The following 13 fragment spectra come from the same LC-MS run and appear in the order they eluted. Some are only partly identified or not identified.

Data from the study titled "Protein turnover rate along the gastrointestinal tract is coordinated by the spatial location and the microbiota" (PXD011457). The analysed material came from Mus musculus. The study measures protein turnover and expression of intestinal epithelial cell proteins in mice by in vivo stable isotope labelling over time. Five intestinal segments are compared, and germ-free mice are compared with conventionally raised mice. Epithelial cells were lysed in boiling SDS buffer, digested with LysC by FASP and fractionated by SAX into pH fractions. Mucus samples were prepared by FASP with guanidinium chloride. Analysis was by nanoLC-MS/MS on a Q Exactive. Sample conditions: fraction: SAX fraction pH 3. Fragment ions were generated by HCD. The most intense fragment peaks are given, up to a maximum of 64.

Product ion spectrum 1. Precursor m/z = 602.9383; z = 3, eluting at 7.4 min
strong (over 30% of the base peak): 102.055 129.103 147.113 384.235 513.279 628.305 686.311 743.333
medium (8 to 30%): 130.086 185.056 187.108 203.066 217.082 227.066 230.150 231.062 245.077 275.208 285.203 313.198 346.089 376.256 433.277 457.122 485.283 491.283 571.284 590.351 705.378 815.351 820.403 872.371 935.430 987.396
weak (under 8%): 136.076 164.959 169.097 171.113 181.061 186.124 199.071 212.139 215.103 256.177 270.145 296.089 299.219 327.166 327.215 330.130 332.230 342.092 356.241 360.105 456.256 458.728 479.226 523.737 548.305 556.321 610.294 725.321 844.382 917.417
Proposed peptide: (+57.02)-RVAEDDEDDDVDTKK, 0.70
Matched peaks: 147.113 -> y1 | 275.208 -> y2 | 376.256 -> y3 | 491.283 -> y4 | 590.351 -> y5 | 705.378 -> y6 | 820.403 -> y7 | 935.430 -> y8 | 313.198 -> b2 | 384.235 -> b3 | 513.279 -> b4 | 628.305 -> b5 | 743.333 -> b6 | 872.371 -> b7 | 987.396 -> b8 | 129.103 -> y1-H2O | 130.086 -> y1-NH3 | 917.417 -> y8-H2O | 523.737 -> y9-H2O^2 | 610.294 -> b5-H2O | 725.321 -> b6-H2O | 285.203 -> a2 | 356.241 -> a3 | 485.283 -> a4 | 844.382 -> a7 | 171.113 -> internal-VA | 187.108 -> internal-DV-CO | 199.071 -> internal-DT-H2O | 203.066 -> internal-DD-CO | 212.139 -> internal-TK-H2O | 215.103 -> internal-DV | 217.082 -> internal-DT | 227.066 -> internal-ED-H2O | 230.150 -> internal-TK | 231.062 -> internal-DD | 245.077 -> internal-ED | 330.130 -> internal-DDV | 342.092 -> internal-EDD-H2O | 346.089 -> internal-DDD | 360.105 -> internal-EDD | 102.055 -> immonium E

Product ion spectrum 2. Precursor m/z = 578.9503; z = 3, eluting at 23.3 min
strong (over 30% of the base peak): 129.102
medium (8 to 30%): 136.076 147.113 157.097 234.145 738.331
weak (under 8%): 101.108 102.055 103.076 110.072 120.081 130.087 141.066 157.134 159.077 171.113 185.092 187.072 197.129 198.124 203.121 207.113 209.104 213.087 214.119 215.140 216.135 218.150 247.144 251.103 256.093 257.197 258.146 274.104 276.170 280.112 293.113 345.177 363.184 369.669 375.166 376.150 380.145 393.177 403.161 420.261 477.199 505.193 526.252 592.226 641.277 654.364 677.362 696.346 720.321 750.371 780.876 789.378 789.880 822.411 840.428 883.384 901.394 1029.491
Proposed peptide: GVGESFKKYPDYESK at M+1, 0.99
Modified residues: none
Taxon: Mus musculus
Matched peaks: 147.113 -> y1 | 234.145 -> y2 | 363.184 -> y3 | 526.252 -> y4 | 641.277 -> y5 | 738.331 -> y6 | 369.669 -> y6^2 | 901.394 -> y7 | 1029.491 -> y8 | 696.346 -> y11^2 | 789.378 -> y13^2 | 157.097 -> b2 | 214.119 -> b3 | 130.087 -> y1-NH3 | 216.135 -> y2-H2O | 345.177 -> y3-H2O | 720.321 -> y6-H2O | 883.384 -> y7-H2O | 129.102 -> a2 | 159.077 -> internal-GE-CO | 185.092 -> internal-PD-CO | 187.072 -> internal-GE | 213.087 -> internal-PD | 256.093 -> internal-GES-H2O | 257.197 -> internal-KK | 274.104 -> internal-GES | 276.170 -> internal-FK | 293.113 -> internal-YE | 376.150 -> internal-YPD | 380.145 -> internal-YES | 420.261 -> internal-KKY | 505.193 -> internal-PDYE | 592.226 -> internal-PDYES | 101.108 -> immonium K | 102.055 -> immonium E | 120.081 -> immonium F | 136.076 -> immonium Y | 789.880 -> y13^2 13C

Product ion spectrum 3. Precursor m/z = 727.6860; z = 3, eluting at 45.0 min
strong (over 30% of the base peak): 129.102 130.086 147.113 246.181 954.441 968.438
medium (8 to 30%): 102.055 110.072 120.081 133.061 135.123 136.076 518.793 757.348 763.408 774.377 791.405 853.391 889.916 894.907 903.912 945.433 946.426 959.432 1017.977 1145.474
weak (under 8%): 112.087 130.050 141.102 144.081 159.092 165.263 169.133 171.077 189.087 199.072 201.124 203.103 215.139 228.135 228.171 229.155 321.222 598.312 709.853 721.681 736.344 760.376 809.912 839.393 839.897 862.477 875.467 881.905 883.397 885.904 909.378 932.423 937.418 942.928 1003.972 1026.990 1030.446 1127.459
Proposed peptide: ESGN(+0.98)GRELGEDGLRAYTEVK, 0.40
Matched peaks: 147.113 -> y1 | 246.181 -> y2 | 518.793 -> y9^2 | 1030.446 -> b10 | 1145.474 -> b11 | 736.344 -> b14^2 | 853.391 -> b16^2 | 903.912 -> b17^2 | 968.438 -> b18^2 | 1017.977 -> b19^2 | 129.102 -> y1-H2O | 130.086 -> y1-NH3 | 228.171 -> y2-H2O | 229.155 -> y2-NH3 | 199.072 -> b2-H2O | 883.397 -> b9-H2O | 1127.459 -> b11-H2O | 894.907 -> b17-H2O^2 | 959.432 -> b18-H2O^2 | 102.055 -> a1 | 189.087 -> a2 | 721.681 -> precursor-H2O^3 | 112.087 -> immonium R-NH3 | 136.076 -> immonium Y

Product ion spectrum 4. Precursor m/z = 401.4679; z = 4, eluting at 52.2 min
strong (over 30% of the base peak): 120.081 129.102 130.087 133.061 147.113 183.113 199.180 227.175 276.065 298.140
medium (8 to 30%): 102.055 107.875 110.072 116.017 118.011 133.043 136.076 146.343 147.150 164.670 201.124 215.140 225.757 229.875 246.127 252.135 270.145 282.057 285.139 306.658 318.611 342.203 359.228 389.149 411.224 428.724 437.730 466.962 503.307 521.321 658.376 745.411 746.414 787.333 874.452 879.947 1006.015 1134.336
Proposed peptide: LLDC(+57.02)LLESHRFAK at M+1, 0.99
Modified residues: carbamidomethylation on C4
Taxon: Mus musculus
Matched peaks: 147.113 -> y1 | 183.113 -> y3^2 | 521.321 -> y4 | 658.376 -> y5 | 745.411 -> y6 | 874.452 -> y7 | 437.730 -> y7^2 | 227.175 -> b2 | 342.203 -> b3 | 129.102 -> y1-H2O | 130.087 -> y1-NH3 | 201.124 -> y2-NH3 | 503.307 -> y4-H2O | 428.724 -> y7-H2O^2 | 199.180 -> a2 | 276.065 -> internal-DC(+57.02) | 389.149 -> internal-LDC(+57.02) | 102.055 -> immonium E | 110.072 -> immonium H | 120.081 -> immonium F | 133.043 -> immonium C(cam) | 746.414 -> y6 13C

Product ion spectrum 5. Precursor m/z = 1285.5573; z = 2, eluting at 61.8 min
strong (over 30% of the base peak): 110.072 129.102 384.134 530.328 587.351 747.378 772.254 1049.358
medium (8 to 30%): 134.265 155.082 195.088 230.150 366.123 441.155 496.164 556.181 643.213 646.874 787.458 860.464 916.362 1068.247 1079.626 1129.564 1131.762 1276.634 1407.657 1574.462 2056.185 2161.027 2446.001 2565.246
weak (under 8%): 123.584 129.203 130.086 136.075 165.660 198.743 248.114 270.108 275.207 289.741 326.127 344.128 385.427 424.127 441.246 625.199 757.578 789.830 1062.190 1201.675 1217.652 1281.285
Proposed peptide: DMHGDSEYNIMFGPDIC(+57.02)GPGTKK at M+1, 0.95
Modified residues: carbamidomethylation on C17
Taxon: Mus musculus
Matched peaks: 275.207 -> y2 | 530.328 -> y5 | 587.351 -> y6 | 747.378 -> y7 | 860.464 -> y8 | 1129.564 -> y11 | 1276.634 -> y12 | 384.134 -> b3 | 441.155 -> b4 | 556.181 -> b5 | 643.213 -> b6 | 772.254 -> b7 | 1049.358 -> b9 | 129.102 -> y1-H2O | 130.086 -> y1-NH3 | 366.123 -> b3-H2O | 625.199 -> b6-H2O | 155.082 -> internal-GP | 195.088 -> internal-HG | 230.150 -> internal-TK | 270.108 -> internal-GPD | 326.127 -> internal-MHG | 110.072 -> immonium H | 136.075 -> immonium Y

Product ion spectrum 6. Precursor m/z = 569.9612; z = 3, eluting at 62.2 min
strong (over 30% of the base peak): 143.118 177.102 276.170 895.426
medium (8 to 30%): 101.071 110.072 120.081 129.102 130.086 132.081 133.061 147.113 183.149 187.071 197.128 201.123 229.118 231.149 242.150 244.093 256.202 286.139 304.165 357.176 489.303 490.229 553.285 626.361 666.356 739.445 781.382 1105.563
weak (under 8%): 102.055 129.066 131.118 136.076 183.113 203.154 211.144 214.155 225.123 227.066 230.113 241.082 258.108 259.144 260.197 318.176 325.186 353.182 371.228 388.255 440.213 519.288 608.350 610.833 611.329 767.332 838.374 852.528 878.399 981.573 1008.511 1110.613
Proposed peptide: (+57.02)-FVEGLPINDFSREK, 0.70
Matched peaks: 147.113 -> y1 | 519.288 -> y4 | 666.356 -> y5 | 781.382 -> y6 | 895.426 -> y7 | 1008.511 -> y8 | 1105.563 -> y9 | 553.285 -> y9^2 | 304.165 -> b2 | 490.229 -> b4 | 129.102 -> y1-H2O | 130.086 -> y1-NH3 | 878.399 -> y7-NH3 | 177.102 -> a1 | 276.170 -> a2 | 183.149 -> internal-LP-CO | 187.071 -> internal-EG | 201.123 -> internal-VE-CO | 211.144 -> internal-LP | 229.118 -> internal-VE | 286.139 -> internal-VEG | 325.186 -> internal-PIN | 440.213 -> internal-PIND | 102.055 -> immonium E | 120.081 -> immonium F

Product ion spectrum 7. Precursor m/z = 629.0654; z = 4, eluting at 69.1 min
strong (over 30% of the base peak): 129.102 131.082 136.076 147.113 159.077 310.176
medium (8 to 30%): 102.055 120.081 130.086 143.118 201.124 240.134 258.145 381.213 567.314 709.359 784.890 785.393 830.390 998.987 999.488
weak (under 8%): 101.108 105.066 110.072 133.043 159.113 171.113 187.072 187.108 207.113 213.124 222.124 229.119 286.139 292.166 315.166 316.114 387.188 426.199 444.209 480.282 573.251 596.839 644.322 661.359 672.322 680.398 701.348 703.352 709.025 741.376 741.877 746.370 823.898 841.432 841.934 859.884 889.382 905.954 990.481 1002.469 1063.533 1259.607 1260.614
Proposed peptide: SAVEKGEELSC(+57.02)EERNLLSVAYK at M+2, 0.99
Modified residues: carbamidomethylation on C11
Taxon: Mus musculus
Matched peaks: 147.113 -> y1 | 310.176 -> y2 | 381.213 -> y3 | 480.282 -> y4 | 567.314 -> y5 | 680.398 -> y6 | 596.839 -> y10^2 | 661.359 -> y11^2 | 741.376 -> y12^2 | 784.890 -> y13^2 | 841.432 -> y14^2 | 905.954 -> y15^2 | 998.987 -> y17^2 | 709.025 -> y18^3 | 159.077 -> b2 | 258.145 -> b3 | 387.188 -> b4 | 701.348 -> b7 | 830.390 -> b8 | 859.884 -> b15^2 | 129.102 -> y1-H2O | 130.086 -> y1-NH3 | 292.166 -> y2-H2O | 990.481 -> y17-NH3^2 | 240.134 -> b3-H2O | 131.082 -> a2 | 143.118 -> internal-AV-CO | 159.113 -> internal-SV-CO | 171.113 -> internal-AV | 187.072 -> internal-GE | 187.108 -> internal-SV | 201.124 -> internal-LS | 229.119 -> internal-VE | 315.166 -> internal-EKG | 316.114 -> internal-GEE | 444.209 -> internal-EKGE | 101.108 -> immonium K | 102.055 -> immonium E | 133.043 -> immonium C(cam) | 136.076 -> immonium Y | 709.359 -> y18^3 13C | 741.877 -> y12^2 13C | 785.393 -> y13^2 13C | 841.934 -> y14^2 13C | 999.488 -> y17^2 13C

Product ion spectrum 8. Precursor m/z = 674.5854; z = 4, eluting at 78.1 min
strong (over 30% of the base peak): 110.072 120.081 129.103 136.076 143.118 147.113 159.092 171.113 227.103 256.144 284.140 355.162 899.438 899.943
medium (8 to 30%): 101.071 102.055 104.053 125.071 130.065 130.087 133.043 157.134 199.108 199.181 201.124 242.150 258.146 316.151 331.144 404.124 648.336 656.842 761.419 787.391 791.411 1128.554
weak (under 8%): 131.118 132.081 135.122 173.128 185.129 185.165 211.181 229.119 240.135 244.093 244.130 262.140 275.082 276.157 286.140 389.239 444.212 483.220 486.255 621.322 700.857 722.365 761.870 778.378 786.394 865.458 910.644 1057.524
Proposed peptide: GLSDLQPWPEQMAIAC(+57.02)GSRAHLEK at M+1, 0.99
Modified residues: carbamidomethylation on C16
Taxon: Mus musculus
Matched peaks: 147.113 -> y1 | 276.157 -> y2 | 389.239 -> y3 | 1057.524 -> y9 | 1128.554 -> y10 | 621.322 -> y11^2 | 656.842 -> y12^2 | 722.365 -> y13^2 | 786.394 -> y14^2 | 899.438 -> y16^2 | 171.113 -> b2 | 258.146 -> b3 | 486.255 -> b5 | 129.103 -> y1-H2O | 130.087 -> y1-NH3 | 648.336 -> y12-NH3^2 | 240.135 -> b3-H2O | 355.162 -> b4-H2O | 143.118 -> a2 | 157.134 -> internal-AI-CO | 173.128 -> internal-LS-CO | 185.129 -> internal-AI | 199.108 -> internal-PE-CO | 201.124 -> internal-LS | 227.103 -> internal-PE | 229.119 -> internal-DL | 242.150 -> internal-LQ | 256.144 -> internal-PW-CO | 284.140 -> internal-PW | 316.151 -> internal-LSD | 331.144 -> internal-QMA | 444.212 -> internal-SDLQ | 101.071 -> immonium Q | 102.055 -> immonium E | 104.053 -> immonium M | 110.072 -> immonium H | 133.043 -> immonium C(cam) | 159.092 -> immonium W | 899.943 -> y16^2 13C

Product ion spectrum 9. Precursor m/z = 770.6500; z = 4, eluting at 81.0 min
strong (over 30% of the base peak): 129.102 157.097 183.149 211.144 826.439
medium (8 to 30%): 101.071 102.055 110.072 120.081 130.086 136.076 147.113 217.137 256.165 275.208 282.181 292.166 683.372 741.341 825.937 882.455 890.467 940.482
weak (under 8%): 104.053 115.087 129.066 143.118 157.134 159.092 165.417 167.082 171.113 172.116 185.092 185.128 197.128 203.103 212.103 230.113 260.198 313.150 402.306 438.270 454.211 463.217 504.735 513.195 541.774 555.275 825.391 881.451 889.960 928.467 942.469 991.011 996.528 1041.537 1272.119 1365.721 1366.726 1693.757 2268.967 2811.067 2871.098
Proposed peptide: GVVPLAGTDGETTTQGLDGLLERC(+57.02)AQYKK at M+2, 0.90
Modified residues: carbamidomethylation on C24
Taxon: Mus musculus
Matched peaks: 147.113 -> y1 | 275.208 -> y2 | 438.270 -> y3 | 541.774 -> y8^2 | 1365.721 -> y11 | 683.372 -> y11^2 | 825.937 -> y14^2 | 889.960 -> y15^2 | 940.482 -> y16^2 | 991.011 -> y17^2 | 1041.537 -> y18^2 | 157.097 -> b2 | 256.165 -> b3 | 130.086 -> y1-NH3 | 881.451 -> y15-NH3^2 | 129.102 -> a2 | 129.066 -> internal-AG | 143.118 -> internal-GL-CO | 157.134 -> internal-LA-CO | 171.113 -> internal-GL | 183.149 -> internal-PL-CO | 185.092 -> internal-TT-H2O | 185.128 -> internal-LA | 197.128 -> internal-VP | 203.103 -> internal-TT | 211.144 -> internal-PL | 212.103 -> internal-TQ-H2O | 230.113 -> internal-TQ | 282.181 -> internal-PLA | 292.166 -> internal-YK | 555.275 -> internal-PLAGTD | 101.071 -> immonium Q | 102.055 -> immonium E | 136.076 -> immonium Y | 826.439 -> y14^2 13C | 890.467 -> y15^2 13C | 1366.726 -> y11 13C

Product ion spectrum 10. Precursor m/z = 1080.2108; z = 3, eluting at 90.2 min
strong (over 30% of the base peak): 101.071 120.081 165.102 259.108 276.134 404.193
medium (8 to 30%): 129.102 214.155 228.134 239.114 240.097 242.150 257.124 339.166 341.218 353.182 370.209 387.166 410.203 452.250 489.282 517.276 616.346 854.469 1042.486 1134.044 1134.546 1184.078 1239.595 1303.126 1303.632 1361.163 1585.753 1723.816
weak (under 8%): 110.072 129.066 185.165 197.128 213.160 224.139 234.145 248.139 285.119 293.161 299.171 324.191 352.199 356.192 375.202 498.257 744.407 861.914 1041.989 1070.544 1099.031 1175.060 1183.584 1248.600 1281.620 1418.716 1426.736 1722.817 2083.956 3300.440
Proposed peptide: FQQLVQQVALGTMAHC(+57.02)QNLTDRLSTYSK at M+1, 0.99
Modified residues: carbamidomethylation on C16
Taxon: Mus musculus
Matched peaks: 234.145 -> y2 | 498.257 -> y4 | 854.469 -> y7 | 1070.544 -> y9 | 1585.753 -> y13 | 1722.817 -> y14 | 861.914 -> y14^2 | 1041.989 -> y18^2 | 1134.044 -> y20^2 | 1183.584 -> y21^2 | 1361.163 -> y24^2 | 276.134 -> b2 | 404.193 -> b3 | 517.276 -> b4 | 616.346 -> b5 | 744.407 -> b6 | 129.102 -> y1-H2O | 1175.060 -> y21-NH3^2 | 1303.126 -> y23-NH3^2 | 259.108 -> b2-NH3 | 387.166 -> b3-NH3 | 1426.736 -> b13-H2O | 1184.078 -> b21-NH3^2 | 248.139 -> a2 | 489.282 -> a4 | 185.165 -> internal-LV-CO | 213.160 -> internal-LV | 214.155 -> internal-QL-CO | 228.134 -> internal-VQ | 242.150 -> internal-QL | 257.124 -> internal-QQ | 299.171 -> internal-QVA | 341.218 -> internal-QLV | 356.192 -> internal-VQQ | 370.209 -> internal-QQL | 101.071 -> immonium Q | 110.072 -> immonium H | 120.081 -> immonium F | 1042.486 -> y18^2 13C | 1134.546 -> y20^2 13C | 1303.632 -> y23-NH3^2 13C | 1723.816 -> y14 13C

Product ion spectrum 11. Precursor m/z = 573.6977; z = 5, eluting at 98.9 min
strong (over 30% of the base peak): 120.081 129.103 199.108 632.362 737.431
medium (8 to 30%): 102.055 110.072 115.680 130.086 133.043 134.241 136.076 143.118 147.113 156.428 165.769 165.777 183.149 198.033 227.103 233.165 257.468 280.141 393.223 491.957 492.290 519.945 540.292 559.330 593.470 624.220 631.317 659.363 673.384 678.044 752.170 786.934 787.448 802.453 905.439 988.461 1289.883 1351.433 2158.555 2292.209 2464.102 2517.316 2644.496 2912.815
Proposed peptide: AAHIFFTDTC(+57.02)PEPLFSELGRSRLAK at M+1, 0.90
Modified residues: carbamidomethylation on C10
Taxon: Mus musculus
Matched peaks: 147.113 -> y1 | 632.362 -> y11^2 | 737.431 -> y13^2 | 491.957 -> y13^3 | 280.141 -> b3 | 393.223 -> b4 | 540.292 -> b5 | 129.103 -> y1-H2O | 130.086 -> y1-NH3 | 102.055 -> immonium E | 110.072 -> immonium H | 120.081 -> immonium F | 133.043 -> immonium C(cam) | 492.290 -> y13^3 13C

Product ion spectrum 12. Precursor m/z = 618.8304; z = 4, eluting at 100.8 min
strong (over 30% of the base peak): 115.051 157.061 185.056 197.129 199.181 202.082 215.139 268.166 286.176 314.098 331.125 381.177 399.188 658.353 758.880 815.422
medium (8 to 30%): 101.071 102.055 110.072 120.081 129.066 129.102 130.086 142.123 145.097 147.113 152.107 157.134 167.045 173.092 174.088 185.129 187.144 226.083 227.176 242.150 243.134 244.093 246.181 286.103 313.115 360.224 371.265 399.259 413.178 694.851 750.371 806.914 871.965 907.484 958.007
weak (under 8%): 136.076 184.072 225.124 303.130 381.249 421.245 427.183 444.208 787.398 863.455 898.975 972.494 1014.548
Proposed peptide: SNEILTAIIQGMRKEEPSNNVK at M+1, 0.99
Modified residues: none
Taxon: Mus musculus
Matched peaks: 147.113 -> y1 | 246.181 -> y2 | 360.224 -> y3 | 787.398 -> y7 | 694.851 -> y12^2 | 758.880 -> y13^2 | 815.422 -> y14^2 | 871.965 -> y15^2 | 958.007 -> y17^2 | 1014.548 -> y18^2 | 202.082 -> b2 | 331.125 -> b3 | 444.208 -> b4 | 907.484 -> b16^2 | 129.102 -> y1-H2O | 130.086 -> y1-NH3 | 750.371 -> y13-NH3^2 | 806.914 -> y14-NH3^2 | 863.455 -> y15-NH3^2 | 184.072 -> b2-H2O | 185.056 -> b2-NH3 | 313.115 -> b3-H2O | 314.098 -> b3-NH3 | 427.183 -> b4-NH3 | 174.088 -> a2 | 303.130 -> a3 | 145.097 -> internal-TA-CO | 157.134 -> internal-AI-CO | 173.092 -> internal-TA | 185.129 -> internal-AI | 187.144 -> internal-LT-CO | 197.129 -> internal-LT-H2O | 199.181 -> internal-IL-CO | 215.139 -> internal-LT | 225.124 -> internal-EI-H2O | 226.083 -> internal-NE-H2O | 227.176 -> internal-IL | 242.150 -> internal-IQ | 243.134 -> internal-EI | 244.093 -> internal-NE | 268.166 -> internal-LTA-H2O | 286.176 -> internal-LTA | 399.259 -> internal-ILTA | 413.178 -> internal-PSNN | 101.071 -> immonium Q | 102.055 -> immonium E

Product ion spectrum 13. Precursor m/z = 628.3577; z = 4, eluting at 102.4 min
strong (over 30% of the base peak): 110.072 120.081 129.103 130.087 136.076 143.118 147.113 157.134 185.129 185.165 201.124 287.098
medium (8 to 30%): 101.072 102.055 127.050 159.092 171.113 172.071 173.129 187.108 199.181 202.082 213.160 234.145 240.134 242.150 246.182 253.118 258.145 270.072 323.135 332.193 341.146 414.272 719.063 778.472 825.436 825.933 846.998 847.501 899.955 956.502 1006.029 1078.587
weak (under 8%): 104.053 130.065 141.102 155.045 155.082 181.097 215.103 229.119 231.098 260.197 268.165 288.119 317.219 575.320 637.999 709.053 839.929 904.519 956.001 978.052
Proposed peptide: ALGISNFNHFQIERLLNKPGLK at M+1, 0.60; alternatively ALGISNFN(+0.98)HFQIERLLNKPGLK, 0.25
Taxon: Mus musculus
Matched peaks (best match): 147.113 -> y1 | 260.197 -> y2 | 317.219 -> y3 | 414.272 -> y4 | 778.472 -> y13^2 | 846.998 -> y14^2 | 719.063 -> y18^3 | 185.129 -> b2 | 242.150 -> b3 | 129.103 -> y1-H2O | 130.087 -> y1-NH3 | 157.134 -> a2 | 240.134 -> internal-GIS-H2O | 258.145 -> internal-GIS | 268.165 -> internal-PGL | 101.072 -> immonium Q | 102.055 -> immonium E | 110.072 -> immonium H | 120.081 -> immonium F | 847.501 -> y14^2 13C